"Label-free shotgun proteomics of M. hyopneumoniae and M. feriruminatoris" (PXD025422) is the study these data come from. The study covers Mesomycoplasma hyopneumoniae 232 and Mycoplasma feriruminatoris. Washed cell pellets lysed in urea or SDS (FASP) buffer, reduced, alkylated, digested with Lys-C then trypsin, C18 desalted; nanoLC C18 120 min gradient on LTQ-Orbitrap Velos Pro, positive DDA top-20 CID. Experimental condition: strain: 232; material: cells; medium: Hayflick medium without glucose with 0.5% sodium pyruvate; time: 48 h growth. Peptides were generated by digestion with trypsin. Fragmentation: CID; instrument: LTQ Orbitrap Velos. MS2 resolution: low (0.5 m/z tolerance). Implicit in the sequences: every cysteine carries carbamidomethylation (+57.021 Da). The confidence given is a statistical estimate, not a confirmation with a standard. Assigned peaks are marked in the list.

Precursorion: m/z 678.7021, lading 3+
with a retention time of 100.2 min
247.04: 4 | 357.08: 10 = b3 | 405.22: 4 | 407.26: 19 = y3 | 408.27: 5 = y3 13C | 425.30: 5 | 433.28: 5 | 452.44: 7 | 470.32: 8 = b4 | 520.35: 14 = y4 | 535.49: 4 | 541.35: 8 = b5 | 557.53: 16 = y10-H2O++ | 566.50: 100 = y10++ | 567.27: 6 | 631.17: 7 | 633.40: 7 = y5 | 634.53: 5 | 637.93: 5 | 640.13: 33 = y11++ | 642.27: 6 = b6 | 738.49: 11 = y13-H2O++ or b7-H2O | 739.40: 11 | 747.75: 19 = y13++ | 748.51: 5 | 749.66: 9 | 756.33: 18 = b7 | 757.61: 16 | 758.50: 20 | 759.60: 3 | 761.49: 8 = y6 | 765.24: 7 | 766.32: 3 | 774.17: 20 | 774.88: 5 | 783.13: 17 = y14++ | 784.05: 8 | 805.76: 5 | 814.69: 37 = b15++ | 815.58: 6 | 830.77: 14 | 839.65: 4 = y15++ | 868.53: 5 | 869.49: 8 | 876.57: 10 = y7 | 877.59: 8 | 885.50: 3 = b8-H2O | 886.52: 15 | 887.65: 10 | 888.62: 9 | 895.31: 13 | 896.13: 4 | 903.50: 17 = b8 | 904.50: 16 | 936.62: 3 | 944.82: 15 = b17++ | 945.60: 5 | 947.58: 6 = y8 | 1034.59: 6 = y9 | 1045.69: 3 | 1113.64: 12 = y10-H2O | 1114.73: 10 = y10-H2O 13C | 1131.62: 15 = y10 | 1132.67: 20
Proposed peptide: LNEIATNFPSADQIIFLK
Posterior probability: 99%
Modified residues: none
Mass error: +0.6 ppm
Bond coverage: 14 of 17
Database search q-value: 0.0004
Neutral mass: 2033.084 Da
Residues the ladder does not order: L1-E3, F16-L17